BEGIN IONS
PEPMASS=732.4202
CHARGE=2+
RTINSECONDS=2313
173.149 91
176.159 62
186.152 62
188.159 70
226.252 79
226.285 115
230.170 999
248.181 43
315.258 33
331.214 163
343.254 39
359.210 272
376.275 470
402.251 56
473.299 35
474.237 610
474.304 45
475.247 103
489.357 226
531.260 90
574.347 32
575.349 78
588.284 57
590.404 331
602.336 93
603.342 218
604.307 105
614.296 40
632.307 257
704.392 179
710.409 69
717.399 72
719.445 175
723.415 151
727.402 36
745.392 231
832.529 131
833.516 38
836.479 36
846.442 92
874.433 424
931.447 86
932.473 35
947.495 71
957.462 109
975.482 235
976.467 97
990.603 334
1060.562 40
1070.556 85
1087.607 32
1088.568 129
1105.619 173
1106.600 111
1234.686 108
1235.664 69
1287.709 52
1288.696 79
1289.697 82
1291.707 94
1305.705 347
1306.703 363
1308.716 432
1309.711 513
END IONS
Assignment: (+229.16)-EDGTLETLK(+229.16) (confident)
Modified residues: a TMT 6/10/11-plex tag on the N-terminus and a TMT 6/10/11-plex tag on K9; Share of listed intensity explained: 57%; Bond coverage: 8 of 8; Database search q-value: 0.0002; Protein match: HEAT repeat-containing protein 3 (HEATR3, Q7Z4Q2); Residues the ladder does not order: none
Peak annotations: cleaved tag (230.170), a1 (331.214), b1 (359.210), y1 (376.275), b2 (474.237), y2 (489.357), b3 (531.260), y3 (590.404), b4-H2O (614.296), b4 (632.307), a5 (717.399), y4 (719.445), precursor-H2O^2 (723.415), b5 (745.392), y5 (832.529), a6 (846.442), b6 (874.433), b7-H2O (957.462), b7 (975.482), y7 (990.603), b8-H2O (1070.556), y8-H2O (1087.607), b8 (1088.568), y8 (1105.619)

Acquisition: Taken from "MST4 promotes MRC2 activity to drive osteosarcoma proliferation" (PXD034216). organism=Homo sapiens. Conditions of this sample: strain: SaOS-2; material: osteosarcoma cells; tmt mix: MST4 overexpression and empty vector control, three replicates each. Digestion enzyme: trypsin. Fragmentation: HCD; instrument: Orbitrap Fusion.